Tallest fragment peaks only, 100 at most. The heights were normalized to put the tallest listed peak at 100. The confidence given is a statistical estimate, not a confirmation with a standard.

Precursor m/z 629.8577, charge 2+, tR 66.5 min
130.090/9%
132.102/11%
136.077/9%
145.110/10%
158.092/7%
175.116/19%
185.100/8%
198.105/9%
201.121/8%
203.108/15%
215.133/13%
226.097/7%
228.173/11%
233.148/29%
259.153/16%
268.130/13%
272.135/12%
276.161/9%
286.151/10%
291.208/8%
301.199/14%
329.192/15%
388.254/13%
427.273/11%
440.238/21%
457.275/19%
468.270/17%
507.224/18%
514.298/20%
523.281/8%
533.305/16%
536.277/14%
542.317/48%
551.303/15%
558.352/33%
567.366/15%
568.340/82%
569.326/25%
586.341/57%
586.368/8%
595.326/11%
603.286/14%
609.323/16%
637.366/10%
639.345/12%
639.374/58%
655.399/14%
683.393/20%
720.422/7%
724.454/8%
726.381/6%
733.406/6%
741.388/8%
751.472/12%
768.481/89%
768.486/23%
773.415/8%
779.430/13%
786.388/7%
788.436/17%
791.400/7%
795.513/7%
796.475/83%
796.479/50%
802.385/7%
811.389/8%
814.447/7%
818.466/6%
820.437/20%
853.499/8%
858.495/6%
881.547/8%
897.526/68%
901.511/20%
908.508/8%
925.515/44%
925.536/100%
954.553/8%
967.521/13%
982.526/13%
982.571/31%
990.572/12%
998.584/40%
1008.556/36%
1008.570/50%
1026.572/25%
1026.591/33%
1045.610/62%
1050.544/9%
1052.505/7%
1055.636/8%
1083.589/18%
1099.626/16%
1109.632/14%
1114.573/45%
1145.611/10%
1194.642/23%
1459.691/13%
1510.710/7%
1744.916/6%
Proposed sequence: (+144.10)-RPSTPIETTL
Est. probability: 99%
PTMs: an iTRAQ 4-plex tag on the N-terminus
Precursor error: -3.3 ppm
Cleavages seen: 6 of 9
Neutral mass: 1257.701 Da
Order taken from the database: R1-T4
Peak assignments:
* 132.102 = y1
* 145.110 = intact tag
* 233.148 = y2
* 468.270 = b3-NH3
* 568.340 = b4-H2O
* 586.341 = b4
* 655.399 = a5
* 683.393 = b5
* 768.481 = a6
* 796.479 = b6
* 897.526 = a7
* 925.515 = b7
* 1008.556 = b8-H2O
* 1026.572 = b8

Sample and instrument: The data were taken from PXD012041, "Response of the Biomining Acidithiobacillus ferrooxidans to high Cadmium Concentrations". The sample is from Acidithiobacillus ferrooxidans ATCC 53993. Experimental condition: strain: ATCC 53993; material: cells; itraq mix: control (114), adapted to 100 mM CdSO4 (115), 60 min shock in 75 mM CdSO4 (116). Protease used: trypsin. The mass spectrometer was TripleTOF 5600.